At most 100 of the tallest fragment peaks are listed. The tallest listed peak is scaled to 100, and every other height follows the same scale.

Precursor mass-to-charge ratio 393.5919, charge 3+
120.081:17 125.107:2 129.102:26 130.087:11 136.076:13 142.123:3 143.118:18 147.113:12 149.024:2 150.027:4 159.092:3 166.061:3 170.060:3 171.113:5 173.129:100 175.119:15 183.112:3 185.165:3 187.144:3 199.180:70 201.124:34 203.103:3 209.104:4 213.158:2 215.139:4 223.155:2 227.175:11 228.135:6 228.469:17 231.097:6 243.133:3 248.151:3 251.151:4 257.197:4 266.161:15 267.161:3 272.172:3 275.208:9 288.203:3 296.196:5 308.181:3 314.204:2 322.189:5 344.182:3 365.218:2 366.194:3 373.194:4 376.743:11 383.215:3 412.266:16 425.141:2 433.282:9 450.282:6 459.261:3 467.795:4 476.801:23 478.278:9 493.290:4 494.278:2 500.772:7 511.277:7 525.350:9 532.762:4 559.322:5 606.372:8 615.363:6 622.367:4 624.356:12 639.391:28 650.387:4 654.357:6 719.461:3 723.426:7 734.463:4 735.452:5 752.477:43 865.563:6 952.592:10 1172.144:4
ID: LISLLNLHKK
P(correct): 99%
Modified residues: none; Formula: C55H99N15O13; Precursor mass error: -0.7 ppm; Matched intensity: 44%; Bonds covered: 8 of 9; From protein: Zinc finger and BTB domain-containing protein 17 (ZBTB17, Q13105); Residues: 373-382; Species: Homo sapiens; Measured neutral mass: 1177.754 Da
What each peak is: [(129.102, "y1-H2O+"), (130.087, "y1-NH3+"), (147.113, "y1+"), (199.180, "a2+"), (227.175, "b2+"), (257.197, "y2-H2O+"), (275.208, "y2+"), (296.196, "b3-H2O+"), (314.204, "b3+"), (376.743, "y6++"), (412.266, "y3+"), (433.282, "y7++"), (467.795, "y8-H2O++"), (476.801, "y8++"), (478.278, "internal LNLH"), (493.290, "internal NLHK"), (525.350, "y4+"), (622.367, "y5-NH3+"), (639.391, "y5+"), (735.452, "y6-NH3+"), (752.477, "y6+"), (865.563, "y7+"), (952.592, "y8+")]

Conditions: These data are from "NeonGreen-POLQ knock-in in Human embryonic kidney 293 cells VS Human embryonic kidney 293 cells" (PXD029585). The material is from Homo sapiens. Conditions of this sample: strain: HEK-293T; material: nuclear extract; extract: mNeonGreen-Trap immunoprecipitation. Cleaved with trypsin. MS instrument: Orbitrap Exploris 480 | fragmentation: HCD.